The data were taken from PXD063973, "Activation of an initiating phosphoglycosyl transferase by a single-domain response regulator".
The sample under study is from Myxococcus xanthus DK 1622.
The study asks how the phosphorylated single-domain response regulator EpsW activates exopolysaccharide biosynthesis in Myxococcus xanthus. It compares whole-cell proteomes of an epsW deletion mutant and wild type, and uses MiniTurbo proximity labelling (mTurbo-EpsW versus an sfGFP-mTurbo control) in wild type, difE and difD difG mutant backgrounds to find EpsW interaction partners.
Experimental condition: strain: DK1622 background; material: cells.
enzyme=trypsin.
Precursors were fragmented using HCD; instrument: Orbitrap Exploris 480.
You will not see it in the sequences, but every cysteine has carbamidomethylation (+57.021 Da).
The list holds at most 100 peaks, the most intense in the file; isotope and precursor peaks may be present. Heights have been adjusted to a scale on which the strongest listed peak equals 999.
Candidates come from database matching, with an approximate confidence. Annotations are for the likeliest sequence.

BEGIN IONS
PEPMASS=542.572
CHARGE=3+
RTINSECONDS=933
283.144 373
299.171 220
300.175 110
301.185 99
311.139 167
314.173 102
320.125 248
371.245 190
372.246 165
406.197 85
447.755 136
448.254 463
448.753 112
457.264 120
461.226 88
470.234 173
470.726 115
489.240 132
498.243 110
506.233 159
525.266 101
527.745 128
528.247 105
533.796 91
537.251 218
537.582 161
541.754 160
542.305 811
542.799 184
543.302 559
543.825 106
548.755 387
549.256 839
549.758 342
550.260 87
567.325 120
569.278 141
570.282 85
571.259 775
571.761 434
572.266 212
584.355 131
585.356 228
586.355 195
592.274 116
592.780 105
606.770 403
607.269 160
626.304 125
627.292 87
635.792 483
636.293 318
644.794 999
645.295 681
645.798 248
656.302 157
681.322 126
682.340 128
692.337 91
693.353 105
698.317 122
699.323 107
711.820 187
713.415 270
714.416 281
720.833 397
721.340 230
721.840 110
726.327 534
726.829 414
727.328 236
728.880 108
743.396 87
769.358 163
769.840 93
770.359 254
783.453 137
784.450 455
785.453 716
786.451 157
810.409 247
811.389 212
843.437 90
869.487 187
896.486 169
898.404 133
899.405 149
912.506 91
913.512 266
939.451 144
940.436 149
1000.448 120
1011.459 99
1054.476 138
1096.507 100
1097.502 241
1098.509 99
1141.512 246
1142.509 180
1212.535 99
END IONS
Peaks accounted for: y11(2+) (644.794); y10(2+) (571.259); y11(2+) M+1 (645.295); y12(2+) (726.327); y11-H2O(2+) (635.792); y10(2+) M+1 (571.761); y12(2+) M+1 (726.829); y11-H2O(2+) M+1 (636.293); y11(2+) M+2 (645.798); b3-H2O (320.125); y7 (810.409); y10 (1141.512); y12(2+) M+2 (727.328); y10(2+) M+2 (572.266); y10 M+1 (1142.509); y8(2+) (470.234); internal ADRY (506.233); y8 (939.451); y9 (1054.476); y9(2+) (527.745); y4 (567.325); y9(2+) M+1 (528.247); y13(2+) (769.840); y8-H2O(2+) (461.226)
Interpretation: SSYFSDEGADRYTK (99%)
Chemical formula: C70H100N18O27
Matched intensity: 33%
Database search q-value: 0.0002
Source protein: Medium-chain fatty acid--CoA ligase (alkK, Q1CYM5)
Species: Myxococcus xanthus
Neutral mass: 1624.694 Da